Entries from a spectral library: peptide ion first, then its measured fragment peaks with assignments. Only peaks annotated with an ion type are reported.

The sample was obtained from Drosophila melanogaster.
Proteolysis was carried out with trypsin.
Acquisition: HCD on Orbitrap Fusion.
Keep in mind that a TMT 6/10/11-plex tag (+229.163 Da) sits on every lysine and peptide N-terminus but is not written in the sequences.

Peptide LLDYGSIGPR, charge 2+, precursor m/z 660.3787
136.076 3 immonium Y
155.081 3 int. GP
158.092 5 y1-NH3
175.119 9 y1
230.170 63 intact tag
255.145 29 y2-NH3
272.171 6 y2
312.166 42 y3-NH3
315.259 25 a1
329.193 9 y3
343.254 36 b1
425.250 6 y4-NH3
442.277 5 y4
456.338 15 b2
571.365 63 b3
586.331 8 y6
651.375 7 precursor-H2O 2+
734.429 8 b4
749.394 100 y7
791.450 18 b5
850.488 12 a6
860.472 12 b6-H2O
864.421 18 y8
878.483 38 b6
963.572 6 a7
973.556 4 b7-H2O
977.505 28 y9
991.567 7 b7
1048.588 10 b8
Assignment confidence: 99%

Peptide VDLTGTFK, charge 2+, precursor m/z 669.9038
230.170 100 intact tag
301.243 28 a1
329.238 29 b1
376.275 37 y1
444.265 95 b2
523.344 21 y2
529.354 6 a3
557.349 24 b3
624.392 11 y3
630.402 5 a4
658.398 19 b4
660.900 11 precursor-H2O 2+
681.413 31 y4
715.419 12 b5
782.461 31 y5
788.471 7 a6
798.456 5 b6-H2O
816.467 15 b6
895.545 35 y6
935.540 4 a7
963.535 8 b7
1010.572 31 y7
Assignment confidence: 99%

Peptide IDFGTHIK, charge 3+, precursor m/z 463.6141
120.081 8 immonium F
211.119 2 int. TH-CO
223.155 13 int. HI-CO
230.170 32 intact tag
239.114 4 int. TH
251.150 5 int. HI
313.713 22 y3 2+
315.259 9 a1
343.254 12 b1
359.249 2 y1-NH3
364.236 2 y4 2+
376.275 100 y1
450.742 4 b6 2+
457.277 3 y6-H2O 2+
458.281 66 b2
466.281 4 y6 2+
489.359 96 y2
577.354 6 a3
605.349 17 b3
626.418 13 y3
634.376 3 a4
662.371 45 b4
735.424 29 a5
745.408 27 b5-H2O
763.419 41 b5
784.488 3 y5
872.483 2 a6
900.478 3 b6
Assignment confidence: 99%

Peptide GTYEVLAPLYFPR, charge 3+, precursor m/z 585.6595
120.080 3 immonium F
136.075 7 immonium Y
175.119 4 y1
183.149 14 int. PL-CO
211.143 12 int. PL
230.169 11 intact tag
255.144 13 y2-NH3
272.171 8 y2
374.206 9 int. PLY
388.238 7 b2
396.722 8 y6 2+
402.212 4 y3-NH3
419.239 6 y3
523.305 3 a3
551.301 15 b3
582.302 31 y4
652.348 15 a4
680.343 100 b4
695.385 19 y5
751.416 14 a5
779.411 69 b5
792.438 70 y6
863.475 16 y7
892.496 15 b6
963.532 5 b7
976.558 7 y8
Assignment confidence: 99%

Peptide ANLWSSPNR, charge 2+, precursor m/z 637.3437
158.092 13 y1-NH3
159.092 27 immonium W
175.119 65 y1
212.103 26 int. PN
230.170 100 intact tag
272.135 28 y2-NH3
273.212 35 a1
301.207 44 b1
369.187 82 y3-NH3
386.214 30 y3
387.255 14 a2
415.249 83 b2
456.220 18 y4-NH3
473.246 21 y4
500.339 49 a3
528.333 100 b3
560.278 31 y5
628.340 17 precursor-H2O 2+
628.833 35 precursor-NH3 2+
686.418 24 a4
714.413 55 b4
746.357 41 y6
783.435 22 b5-H2O
801.445 60 b5
859.440 21 y7
860.483 20 a6
870.467 29 b6-H2O
888.477 46 b6
973.484 40 y8
Assignment confidence: 99%